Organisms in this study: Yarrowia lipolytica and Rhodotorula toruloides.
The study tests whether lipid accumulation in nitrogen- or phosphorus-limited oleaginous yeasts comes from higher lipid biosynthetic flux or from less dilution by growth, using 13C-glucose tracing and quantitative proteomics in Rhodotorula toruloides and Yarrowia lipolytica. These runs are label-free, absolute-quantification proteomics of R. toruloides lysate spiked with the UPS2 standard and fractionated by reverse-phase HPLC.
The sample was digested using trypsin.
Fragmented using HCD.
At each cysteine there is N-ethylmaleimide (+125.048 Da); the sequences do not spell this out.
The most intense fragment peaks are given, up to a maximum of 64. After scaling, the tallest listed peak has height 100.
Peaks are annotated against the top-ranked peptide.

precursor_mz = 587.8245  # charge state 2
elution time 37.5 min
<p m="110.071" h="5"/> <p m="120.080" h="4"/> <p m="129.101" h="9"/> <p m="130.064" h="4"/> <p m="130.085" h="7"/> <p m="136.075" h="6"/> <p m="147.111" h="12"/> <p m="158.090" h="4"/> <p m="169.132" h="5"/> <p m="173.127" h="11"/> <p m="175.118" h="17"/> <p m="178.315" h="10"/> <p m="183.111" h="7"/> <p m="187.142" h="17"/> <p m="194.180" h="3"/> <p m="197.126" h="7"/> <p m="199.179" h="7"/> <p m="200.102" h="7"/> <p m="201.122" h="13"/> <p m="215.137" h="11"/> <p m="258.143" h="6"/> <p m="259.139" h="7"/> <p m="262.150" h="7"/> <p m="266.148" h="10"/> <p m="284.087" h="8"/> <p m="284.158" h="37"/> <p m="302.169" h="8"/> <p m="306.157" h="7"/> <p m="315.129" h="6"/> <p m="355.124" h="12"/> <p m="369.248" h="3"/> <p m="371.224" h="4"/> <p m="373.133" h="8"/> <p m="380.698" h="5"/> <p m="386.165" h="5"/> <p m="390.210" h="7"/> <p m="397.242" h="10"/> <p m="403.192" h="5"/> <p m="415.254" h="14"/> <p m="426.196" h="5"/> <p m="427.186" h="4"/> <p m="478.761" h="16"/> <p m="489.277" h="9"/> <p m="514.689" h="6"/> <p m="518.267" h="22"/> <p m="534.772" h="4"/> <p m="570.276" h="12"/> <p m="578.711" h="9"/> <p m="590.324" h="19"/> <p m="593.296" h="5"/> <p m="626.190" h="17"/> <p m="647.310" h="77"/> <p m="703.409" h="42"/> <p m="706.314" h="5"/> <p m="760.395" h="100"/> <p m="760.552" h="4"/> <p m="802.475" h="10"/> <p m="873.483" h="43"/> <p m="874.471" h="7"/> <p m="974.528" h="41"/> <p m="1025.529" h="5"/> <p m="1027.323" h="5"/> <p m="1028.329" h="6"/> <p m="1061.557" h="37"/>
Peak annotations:
y1+ +R	175.118
y2+ +S	262.150
y3+ +Q	390.210
y4+ +Q	518.267
y5+ +E	647.310
y6+ +I	760.395
y6++	380.698
y7+ +L	873.483
y8+ +T	974.528
y9+ +S	1061.557
b2+ +IS	201.122
b3+ +T	302.169
b4+ +L	415.254
y1-NH3+	158.090
y8-H2O++	478.761
b2-H2O+	183.111
b3-H2O+	284.158
b4-H2O+	397.242
a2+	173.127
internal TL-CO	187.142
internal TL-H2O	197.126
internal TL	215.137
internal EQQ	386.165
Best match: ISTLIEQQSR, probability 99%
Modifications: none
Matched intensity: 61%
Bond coverage: 9 of 9
Order taken from the database: none